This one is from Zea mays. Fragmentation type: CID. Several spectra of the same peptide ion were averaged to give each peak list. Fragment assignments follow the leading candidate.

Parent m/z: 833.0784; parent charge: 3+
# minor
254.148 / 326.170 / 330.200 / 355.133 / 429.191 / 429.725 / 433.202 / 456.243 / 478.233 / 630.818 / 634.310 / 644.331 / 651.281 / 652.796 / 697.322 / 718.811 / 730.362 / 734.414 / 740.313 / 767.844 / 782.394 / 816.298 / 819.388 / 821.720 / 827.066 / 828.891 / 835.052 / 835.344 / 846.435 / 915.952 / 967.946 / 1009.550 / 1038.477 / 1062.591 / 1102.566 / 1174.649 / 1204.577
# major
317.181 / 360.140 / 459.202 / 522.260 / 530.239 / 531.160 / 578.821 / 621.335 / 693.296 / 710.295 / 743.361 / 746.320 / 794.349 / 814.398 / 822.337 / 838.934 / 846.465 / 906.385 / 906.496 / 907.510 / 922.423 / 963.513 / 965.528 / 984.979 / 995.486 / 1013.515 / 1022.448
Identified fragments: 522.260 = y4 | 621.335 = y5 +V | 734.414 = y6 +L | 906.496 = y8 +TA | 963.513 = y9 +G | 1062.591 = y10 +V | 459.202 = b4 | 530.239 = b5 +A | 693.296 = b6 +Y | 822.337 = b7 +E | 1022.448 = b9 +IS | 644.331 = y12-NH3²⁺ | 794.349 = a7 | 827.066 = p-H2O³⁺ | 429.191 = DEIA internal | 907.510 = y8+i
First choice: TDEIAYEISGNQNVGTALVEAFR
Chance of being right: 0.99
Lower-ranked matches: -
Elemental formula: C108H169N29O39
Monoisotopic mass: 2496.2132 Da
Intensity explained: 38%
Backbone bonds with an ion: 11 of 22
Order taken from the database: T1-I4, I8-S9, G10-N13, T16-A17, E20-R23